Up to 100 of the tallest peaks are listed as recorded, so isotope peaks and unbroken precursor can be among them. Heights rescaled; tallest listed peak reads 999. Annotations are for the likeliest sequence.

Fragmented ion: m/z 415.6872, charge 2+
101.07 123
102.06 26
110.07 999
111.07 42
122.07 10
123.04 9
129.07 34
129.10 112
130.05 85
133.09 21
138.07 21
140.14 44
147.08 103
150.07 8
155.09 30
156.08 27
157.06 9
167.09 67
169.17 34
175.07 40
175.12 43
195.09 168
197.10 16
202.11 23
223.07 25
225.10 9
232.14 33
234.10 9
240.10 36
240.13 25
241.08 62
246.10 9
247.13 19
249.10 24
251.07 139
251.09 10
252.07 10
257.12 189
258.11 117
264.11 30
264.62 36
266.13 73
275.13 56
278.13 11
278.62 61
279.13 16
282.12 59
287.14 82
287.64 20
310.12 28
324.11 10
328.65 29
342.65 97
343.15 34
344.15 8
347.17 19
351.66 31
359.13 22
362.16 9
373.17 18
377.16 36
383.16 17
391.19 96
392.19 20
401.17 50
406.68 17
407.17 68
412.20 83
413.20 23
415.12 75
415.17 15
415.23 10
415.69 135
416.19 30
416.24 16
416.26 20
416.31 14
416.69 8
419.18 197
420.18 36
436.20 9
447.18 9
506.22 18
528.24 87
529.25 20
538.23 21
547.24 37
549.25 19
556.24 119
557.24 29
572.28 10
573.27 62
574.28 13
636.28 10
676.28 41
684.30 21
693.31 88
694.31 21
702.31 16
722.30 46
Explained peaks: y1 at 147.08 | y2 at 275.13 | y3 at 412.20 | y4 at 549.25 | y5 at 636.28 | y6 at 693.31 | b2 at 195.09 | b3 at 282.12 | b4 at 419.18 | b5 at 556.24 | b5²⁺ at 278.62 | b6 at 684.30 | b6²⁺ at 342.65 | y1-H2O at 129.07 | y1-NH3 at 130.05 | y2-H2O at 257.12 | y2-NH3 at 258.11 | y6-NH3 at 676.28 | b3-H2O at 264.11 | b4-H2O at 401.17 | b5-H2O at 538.23 | a2 at 167.09 | a4 at 391.19 | a5 at 528.24 | p-H2O²⁺ at 406.68 | p-NH3²⁺ at 407.17 | p²⁺ at 415.69 | SH-CO internal at 197.10 | SH internal at 225.10 | HQ internal at 266.13 | SHH-H2O internal at 344.15 | SHH internal at 362.16 | imm Q at 101.07 | imm H at 110.07 | imm H+i at 111.07 | b5²⁺+i at 279.13 | b6²⁺+i at 343.15 | a4+i at 392.19 | y3+i at 413.20 | p²⁺+i at 416.19 | b4+i at 420.18 | a5+i at 529.25 | b5+i at 557.24 | y6+i at 694.31
Proposed peptide: HGSHHQQ 99%
Calculated mass: 829.3579 Da | Precursor mass error: +2.3 ppm | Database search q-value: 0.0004 | Organism: Homo sapiens | Neutral mass: 829.360 Da | Specificity: one end was not made by the enzyme

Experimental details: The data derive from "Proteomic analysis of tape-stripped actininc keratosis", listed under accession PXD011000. Sample origin: Homo sapiens. The study evaluates tape stripping of the stratum corneum as a non-invasive way to profile the skin proteome in actinic keratosis. Tape strips from lesional and normal skin of five patients were analysed by label-free LC-MS/MS, each in two technical replicate injections. The sample: material: skin stratum corneum (tape strip); clinical group: normal skin. The proteins underwent trypsin digestion. The spectra come from Q Exactive, and fragmentation was by HCD.